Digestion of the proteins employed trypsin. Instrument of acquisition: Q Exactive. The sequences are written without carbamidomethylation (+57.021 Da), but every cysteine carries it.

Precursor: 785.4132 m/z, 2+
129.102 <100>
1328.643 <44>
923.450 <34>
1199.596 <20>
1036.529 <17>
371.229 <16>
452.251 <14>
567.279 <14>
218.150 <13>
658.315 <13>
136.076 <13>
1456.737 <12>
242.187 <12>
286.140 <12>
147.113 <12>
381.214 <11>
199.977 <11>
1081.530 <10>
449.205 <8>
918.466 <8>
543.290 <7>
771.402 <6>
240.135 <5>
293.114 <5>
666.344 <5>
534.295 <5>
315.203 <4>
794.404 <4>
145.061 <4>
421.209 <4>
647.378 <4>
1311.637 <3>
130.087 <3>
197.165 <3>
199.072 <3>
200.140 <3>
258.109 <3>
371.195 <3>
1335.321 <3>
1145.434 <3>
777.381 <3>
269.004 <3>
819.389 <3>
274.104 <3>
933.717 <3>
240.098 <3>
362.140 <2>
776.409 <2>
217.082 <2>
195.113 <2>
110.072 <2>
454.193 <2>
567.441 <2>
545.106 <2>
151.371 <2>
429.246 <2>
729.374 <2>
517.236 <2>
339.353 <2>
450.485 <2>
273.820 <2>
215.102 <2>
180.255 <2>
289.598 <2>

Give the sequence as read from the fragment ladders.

Neutral mass 1568.812 Da (precursor m/z 785.4132, 2+).

y ladder (C-terminus first), start = water + proton (19.018):
y1 147.113: +128.095 = K
y2 218.150: +71.037 = A
y3 381.214: +163.064 = Y
y4 452.251: +71.037 = A
y5 567.279: +115.028 = D
y6 666.344: +99.065 = V
y7 794.404: +128.060 = Q
y8 923.450: +129.046 = E
y9 1036.529: +113.079 = L/I
y10 1199.596: +163.067 = Y
y11 1328.643: +129.047 = E
y12 1456.737: +128.094 = K
Interval from the last y ion to the full peptide (MH+): 113.08 = L/I

b series read N-terminus first; origin at a proton (1.007):
b2 242.187: +241.180 = perhaps K + L/I (order unknown)
b3 371.229: +129.042 = E
b4 534.295: +163.066 = Y
b5 647.378: +113.083 = L/I

The peptide that matches is IKEYIEQVDAYAK, with a calculated mass of 1568.809 Da. Telling L from I takes more than these masses.

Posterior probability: 0.99
Assigned peaks:
| m/z | ion |
|---|---|
| 129.10 | y1-H2O |
| 1328.64 | y11 |
| 923.45 | y8 |
| 1199.60 | y10 |
| 1036.53 | y9 |
| 371.23 | b3 |
| 452.25 | y4 |
| 567.28 | y5 |
| 218.15 | y2 |
| 136.08 | imm. Y |
| 1456.74 | y12 |
| 242.19 | b2 |
| 286.14 | int(VDA) |
| 147.11 | y1 |
| 381.21 | y3 |
| 449.21 | int(VDAY) |
| 293.11 | int(EY) |
| 666.34 | y6 |
| 534.30 | b4 |
| 794.40 | y7 |
| 421.21 | int(KEY) |
| 647.38 | b5 |
| 130.09 | y1-NH3 |
| 200.14 | y2-H2O |
| 258.11 | int(EQ) |
| 371.20 | int(IEQ) |
| 777.38 | y7-NH3 |
| 240.10 | int(EQ-H2O) |
| 215.10 | int(VD) |